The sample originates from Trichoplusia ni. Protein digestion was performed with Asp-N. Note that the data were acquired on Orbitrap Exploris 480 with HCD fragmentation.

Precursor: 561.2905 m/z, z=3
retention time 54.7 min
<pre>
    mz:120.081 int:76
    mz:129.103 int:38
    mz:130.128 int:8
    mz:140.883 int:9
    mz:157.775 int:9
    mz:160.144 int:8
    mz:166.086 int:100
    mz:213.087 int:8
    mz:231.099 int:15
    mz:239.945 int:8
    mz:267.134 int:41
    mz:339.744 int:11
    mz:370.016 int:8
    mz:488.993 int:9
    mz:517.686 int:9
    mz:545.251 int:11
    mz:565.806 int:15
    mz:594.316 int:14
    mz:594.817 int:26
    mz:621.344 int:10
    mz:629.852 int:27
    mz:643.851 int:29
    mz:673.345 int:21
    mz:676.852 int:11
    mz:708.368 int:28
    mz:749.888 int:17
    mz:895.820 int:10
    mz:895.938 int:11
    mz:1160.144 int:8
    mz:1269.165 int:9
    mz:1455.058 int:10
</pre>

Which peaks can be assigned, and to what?
y1 +F at 166.086, y2 +T at 267.134, b4 at 545.251, b5 +K at 673.345, b9^2 at 565.806, b10^2 +G at 594.316, b11^2 +V at 643.851, b12^2 +E at 708.368, b13-H2O^2 at 749.888, int(TE-H2O) at 213.087, int(TE) at 231.099, imm F at 120.081

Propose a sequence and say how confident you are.
DRC[+57.0215]LKKVTEGVETF
Certainty: very strong, 99%

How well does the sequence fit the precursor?
Theory gives m/z 561.2908; the error is then -0.5 ppm.

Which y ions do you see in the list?
y1 and y2.

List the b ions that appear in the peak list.
b4, b5, b9, b10, b11 and b12.